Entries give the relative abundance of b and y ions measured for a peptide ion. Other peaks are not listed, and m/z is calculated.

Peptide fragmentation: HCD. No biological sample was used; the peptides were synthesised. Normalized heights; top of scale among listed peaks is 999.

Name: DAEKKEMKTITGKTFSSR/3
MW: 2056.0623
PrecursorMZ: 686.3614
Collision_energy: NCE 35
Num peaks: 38
175.119 490 y1
187.071 420 b2
262.151 70 y2
316.114 110 b3
349.183 130 y3
363.201 60 y6^2
391.711 90 y7^2
442.235 230 y8^2
444.209 20 b4
480.745 230 b8^2
496.251 310 y4
498.777 90 y9^2
531.268 250 b9^2
549.301 120 y10^2
572.304 100 b5
587.810 120 b10^2
597.299 869 y5
613.349 90 y11^2
638.334 70 b11^2
666.845 40 b12^2
678.869 120 y12^2
701.346 150 b6
725.394 240 y6
730.893 60 b13^2
743.390 170 y13^2
781.416 30 b14^2
782.416 789 y7
807.438 340 y14^2
832.387 110 b7
871.485 120 y15^2
883.463 999 y8
936.006 20 y16^2
960.482 60 b8
996.547 240 y9
1061.530 40 b9
1097.595 230 y10
1225.690 30 y11
1356.730 20 y12

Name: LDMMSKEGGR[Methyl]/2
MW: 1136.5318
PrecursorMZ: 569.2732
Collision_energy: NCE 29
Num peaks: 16
189.135 50 y1
229.118 200 b2
303.178 160 y3
324.177 70 y6^2
360.159 310 b3
389.697 180 y7^2
432.220 260 y4
455.218 999 y8^2
491.199 20 b4
512.731 440 y9^2
578.231 10 b5
647.347 749 y6
778.388 420 y7
835.369 40 b7
909.428 190 y8
1024.455 80 y9

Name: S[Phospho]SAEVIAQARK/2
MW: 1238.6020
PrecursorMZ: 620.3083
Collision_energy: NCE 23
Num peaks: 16
147.113 150 y1
303.214 60 y2
326.075 250 b3
374.251 200 y3
393.253 110 y7^2
455.117 410 b4
457.775 230 y8^2
493.293 410 y9^2
502.310 280 y4
536.809 579 y10^2
554.186 320 b5
573.347 949 y5
667.270 130 b6
686.431 999 y6
785.499 579 y7
914.542 490 y8

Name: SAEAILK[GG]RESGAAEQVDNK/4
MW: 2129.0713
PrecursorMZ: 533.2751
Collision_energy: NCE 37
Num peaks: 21
131.081 999 y2^2
147.113 230 y1
159.076 599 b2
238.129 30 y4^2
261.156 729 y2
288.119 380 b3
359.156 500 b4
376.183 529 y3
472.240 100 b5
475.251 500 y4
591.315 20 y15^3
603.310 250 y5
652.315 30 y12^2
664.352 30 b12^2
699.870 30 b13^2
732.352 110 y6
764.392 40 b14^2
773.384 50 y13^2
803.389 70 y7
829.926 70 y14^2
1112.606 50 b9

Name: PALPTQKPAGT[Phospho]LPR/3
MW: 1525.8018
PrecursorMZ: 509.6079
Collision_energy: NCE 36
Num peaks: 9
169.097 999 b2
175.119 120 y1
272.172 180 y2
282.181 220 b3
379.234 30 b4
385.256 80 y3
396.194 60 y7^2
480.282 20 b5
791.381 170 y7

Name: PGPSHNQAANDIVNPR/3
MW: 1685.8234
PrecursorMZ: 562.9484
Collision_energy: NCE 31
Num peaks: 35
155.081 140 b2
175.119 50 y1
243.145 20 y4^2
272.172 200 y2
295.638 70 b6^2
339.166 20 b4
359.667 619 b7^2
386.215 300 y3
395.186 609 b8^2
414.222 20 y7^2
430.704 280 b9^2
476.225 120 b5
485.283 999 y4
487.726 180 b10^2
545.239 789 b11^2
590.268 90 b6
598.367 440 y5
601.781 70 b12^2
606.310 20 y11^2
651.315 30 b13^2
674.839 90 y12^2
708.337 20 b14^2
713.394 400 y6
718.327 90 b7
766.882 140 y14^2
789.364 110 b8
795.393 330 y15^2
827.437 609 y7
860.401 140 b9
898.474 350 y8
969.511 150 y9
974.444 40 b10
1089.471 100 b11
1097.570 20 y10
1211.613 20 y11

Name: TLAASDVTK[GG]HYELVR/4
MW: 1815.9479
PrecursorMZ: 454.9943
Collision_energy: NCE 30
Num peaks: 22
175.119 170 y1
215.139 440 b2
274.187 70 y2
286.176 120 b3
340.192 120 y5^2
357.213 50 b4
387.271 150 y3
408.722 170 y6^2
487.588 120 y11^3
511.267 100 y12^3
516.314 160 y4
529.791 250 y7^2
559.272 60 b6
580.315 759 y8^2
629.849 500 y9^2
679.377 410 y5
687.362 420 y10^2
730.878 999 y11^2
766.397 350 y12^2
816.436 470 y6
1058.574 70 y7
1159.622 60 y8

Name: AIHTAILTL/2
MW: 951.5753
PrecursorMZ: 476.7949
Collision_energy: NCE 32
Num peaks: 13
132.102 529 y1
185.128 20 b2
233.150 779 y2
304.182 70 b6^2
322.187 270 b3
346.234 10 y3
411.248 20 b8^2
423.235 390 b4
494.272 789 b5
607.356 999 b6
631.403 10 y6
720.440 300 b7
821.488 50 b8

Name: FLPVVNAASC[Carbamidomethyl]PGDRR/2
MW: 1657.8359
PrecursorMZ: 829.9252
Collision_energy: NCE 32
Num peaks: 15
175.119 210 y1
261.160 100 b2
331.220 470 y2
358.213 40 b3
457.281 30 b4
495.233 60 y9^2
600.321 20 y5
601.788 70 y11^2
699.849 999 y13^2
741.429 30 b7
756.391 80 y14^2
918.421 30 y8
1103.501 70 y10
1202.569 30 y11
1328.630 40 b13